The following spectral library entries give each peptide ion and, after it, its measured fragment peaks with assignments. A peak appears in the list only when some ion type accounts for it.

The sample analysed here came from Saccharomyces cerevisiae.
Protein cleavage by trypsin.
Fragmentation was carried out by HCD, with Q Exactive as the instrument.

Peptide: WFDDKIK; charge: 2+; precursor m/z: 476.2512
picco 84.082: 0.26 <imm K-NH3>
picco 86.097: 1.00 <imm L/I>
picco 120.081: 0.41 <imm F>
picco 129.103: 0.36 <y1-H2O>
picco 130.087: 0.17 <y1-NH3>
picco 147.113: 0.28 <y1>
picco 159.092: 0.64 <imm W>
picco 306.160: 0.17 <a2>
picco 467.738: 0.41 <parent-NH3 2+>
picco 618.346: 0.29 <y5>
picco 765.415: 0.27 <y6>
Confidence: 95%

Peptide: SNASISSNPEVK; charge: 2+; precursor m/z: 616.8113
picco 86.097: 0.33 <imm L/I>
picco 129.104: 0.41 <y1-H2O>
picco 147.113: 0.31 <y1>
picco 202.083: 1.00 <b2>
picco 273.119: 0.42 <b3>
picco 472.281: 0.25 <y4>
picco 760.379: 0.84 <y7>
picco 873.469: 0.25 <y8>
picco 960.503: 0.49 <y9>
Confidence: 99%

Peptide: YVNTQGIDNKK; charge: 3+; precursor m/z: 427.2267
picco 101.072: 0.12 <imm Q>
picco 129.103: 0.36 <y1-H2O>
picco 130.087: 0.07 <y1-NH3>
picco 136.076: 1.00 <imm Y>
picco 147.113: 0.12 <y1>
picco 235.144: 0.47 <a2>
picco 263.139: 0.06 <b2>
picco 371.240: 0.07 <y3-H2O>
picco 389.250: 0.07 <y3>
picco 500.760: 0.07 <y9-NH3 2+>
picco 504.280: 0.11 <y4>
picco 509.270: 0.20 <y9 2+>
picco 558.804: 0.08 <y10 2+>
picco 674.383: 0.19 <y6>
Confidence: 99%

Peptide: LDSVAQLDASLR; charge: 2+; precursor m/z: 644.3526
picco 101.072: 0.14 <imm Q>
picco 159.113: 0.11 <int(SV-CO)>
picco 169.097: 0.19 <int(SV-H2O)>
picco 175.119: 0.24 <y1>
picco 187.072: 0.15 <int(DA)>
picco 187.107: 0.14 <int(SV)>
picco 201.123: 0.21 <a2>
picco 229.118: 0.35 <b2>
picco 298.140: 0.29 <b3-H2O>
picco 316.151: 0.34 <b3>
picco 373.173: 0.12 <int(DSVA)>
picco 446.273: 0.12 <y4>
picco 561.302: 0.26 <y5>
picco 674.380: 0.42 <y6>
picco 802.446: 0.53 <y7>
picco 873.479: 1.00 <y8>
picco 972.539: 0.14 <y9>
picco 1059.569: 0.14 <y10>
Confidence: 99%

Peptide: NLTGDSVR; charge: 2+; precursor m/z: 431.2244
picco 72.082: 0.53 <imm V>
picco 74.061: 0.09 <imm T>
picco 86.097: 0.56 <imm L/I>
picco 87.056: 0.06 <a1>
picco 88.040: 0.27 <imm D>
picco 175.119: 0.10 <y1>
picco 200.140: 1.00 <a2>
picco 211.108: 0.05 <b2-NH3>
picco 228.135: 0.23 <b2>
picco 361.220: 0.18 <y3>
picco 422.219: 0.08 <parent-H2O 2+>
picco 476.246: 0.05 <y4>
picco 533.268: 0.31 <y5>
picco 616.303: 0.06 <y6-H2O>
picco 634.316: 0.81 <y6>
Confidence: 99%

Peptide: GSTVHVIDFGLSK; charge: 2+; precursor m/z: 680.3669
picco 110.072: 0.62 <imm H>
picco 120.081: 0.51 <imm F>
picco 129.103: 0.76 <y1-H2O>
picco 130.087: 0.24 <y1-NH3>
picco 147.113: 0.75 <y1>
picco 173.129: 0.34 <int(TV-CO)>
picco 183.113: 0.24 <int(TV-H2O)>
picco 201.124: 0.23 <int(TV)>
picco 228.099: 0.33 <b3-H2O>
picco 234.146: 0.49 <y2>
picco 381.214: 1.00 <y7-H2O 2+>
picco 454.241: 0.22 <a5>
picco 482.235: 0.40 <b5>
picco 508.283: 0.76 <y9 2+>
picco 551.320: 0.45 <y5>
picco 557.819: 0.19 <y10 2+>
picco 581.310: 0.30 <b6>
picco 671.361: 0.27 <parent-H2O 2+>
picco 779.434: 0.42 <y7>
picco 809.410: 0.24 <b8>
picco 878.501: 0.47 <y8>
picco 1013.500: 0.27 <b10>
picco 1015.553: 0.55 <y9>
Confidence: 99%